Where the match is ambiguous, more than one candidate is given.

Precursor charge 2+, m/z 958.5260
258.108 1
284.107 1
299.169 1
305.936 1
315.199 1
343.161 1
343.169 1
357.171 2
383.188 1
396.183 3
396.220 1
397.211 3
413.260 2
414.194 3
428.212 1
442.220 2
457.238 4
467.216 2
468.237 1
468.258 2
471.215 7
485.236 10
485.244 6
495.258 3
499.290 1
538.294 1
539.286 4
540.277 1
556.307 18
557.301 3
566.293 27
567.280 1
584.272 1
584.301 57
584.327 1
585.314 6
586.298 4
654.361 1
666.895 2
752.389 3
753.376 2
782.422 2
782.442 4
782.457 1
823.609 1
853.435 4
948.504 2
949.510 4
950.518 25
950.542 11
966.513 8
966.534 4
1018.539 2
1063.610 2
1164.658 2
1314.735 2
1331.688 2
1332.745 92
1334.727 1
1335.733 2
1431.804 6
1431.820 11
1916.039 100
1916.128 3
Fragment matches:
mz,ion
315.20,y3
782.44,y8
950.54,y10
1063.61,y11
1164.66,y12
1332.75,y14
1431.82,y15
343.16,b4
414.19,b5
485.24,b6
584.30,b7
752.39,b9
853.44,b10
966.53,b11
1314.74,y14-H2O
396.18,b5-H2O
467.22,b6-H2O
566.29,b7-H2O
948.50,b11-H2O
457.24,a6
556.31,a7
949.51,prec-H2O^2
1916.04,prec
258.11,int DAA
Putative IDs:
* GLGDAAVPATIPAPVEAAPAK [90%]
Modified residues: none
Theoretical neutral mass: 1915.0415 Da
Cleavages seen: 9 of 20
Taxon: Caulobacter vibrioides
Neutral mass: 1915.037 Da
Order not shown by the fragments: G1-D4, P8-A9, P12-A13, P14-A18, P19-K21

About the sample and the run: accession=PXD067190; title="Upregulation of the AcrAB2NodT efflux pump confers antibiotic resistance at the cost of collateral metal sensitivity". Sample species: Caulobacter vibrioides. Sample details: material: whole cells (total protein fraction). The proteins had been digested by trypsin. What were the spectra measured on? timsTOF Pro.